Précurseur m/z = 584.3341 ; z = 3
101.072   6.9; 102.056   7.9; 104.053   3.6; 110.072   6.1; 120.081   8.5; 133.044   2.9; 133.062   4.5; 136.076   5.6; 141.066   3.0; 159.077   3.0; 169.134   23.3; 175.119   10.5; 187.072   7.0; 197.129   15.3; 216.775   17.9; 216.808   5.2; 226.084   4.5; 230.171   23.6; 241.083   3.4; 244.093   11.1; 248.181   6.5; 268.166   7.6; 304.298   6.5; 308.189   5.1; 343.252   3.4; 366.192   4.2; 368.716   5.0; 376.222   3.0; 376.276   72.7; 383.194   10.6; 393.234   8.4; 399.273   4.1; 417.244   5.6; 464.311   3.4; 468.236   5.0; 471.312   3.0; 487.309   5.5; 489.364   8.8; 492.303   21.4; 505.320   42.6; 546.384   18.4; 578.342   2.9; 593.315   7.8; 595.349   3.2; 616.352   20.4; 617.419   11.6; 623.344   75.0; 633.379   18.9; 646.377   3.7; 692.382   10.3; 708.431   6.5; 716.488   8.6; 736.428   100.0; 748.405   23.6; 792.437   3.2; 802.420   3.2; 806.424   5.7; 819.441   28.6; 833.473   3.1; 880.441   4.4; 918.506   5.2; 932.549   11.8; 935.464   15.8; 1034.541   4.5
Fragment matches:
101.072	immonium Q
102.056	immonium E
104.053	immonium M
136.076	immonium Y
159.077	internal AD-CO
169.134	internal PV-CO
187.072	internal AD
197.129	internal PV
230.171	whole tag
244.093	internal DQ
268.166	internal PVA
308.189	y3-H2O++
366.192	y4-NH3++
376.276	y1
383.194	internal PVAD
393.234	b1
464.311	a2
487.309	y2-H2O
492.303	b2
505.320	y2
595.349	a3
616.352	y3-NH3
623.344	b3
633.379	y3
708.431	a4
736.428	b4
748.405	y4
802.420	y5-NH3
819.441	y5
833.473	b5
918.506	y6
932.549	b6
Rank 1: [TMT6plex]-YVMLPVADQEK[TMT6plex]
Estimated confidence: 99%
Also possible: n/a
Modified residues: a TMT 6/10/11-plex tag on the N-terminus and a TMT 6/10/11-plex tag on K11; Elemental formula: C74[13C]8H133N15[15N]2O22S; Calculated mass: 1749.9741 Da; Share of listed intensity explained: 73%; Bonds covered: 10 of 10

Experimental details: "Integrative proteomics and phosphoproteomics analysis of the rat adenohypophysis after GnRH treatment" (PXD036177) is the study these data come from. Organism: Rattus norvegicus. Sample details: material: adenohypophysis; multiplexed conditions: negative control and GnRH (gonadorelin) treated. The sample was digested using trypsin. Setup: Q Exactive HF, HCD.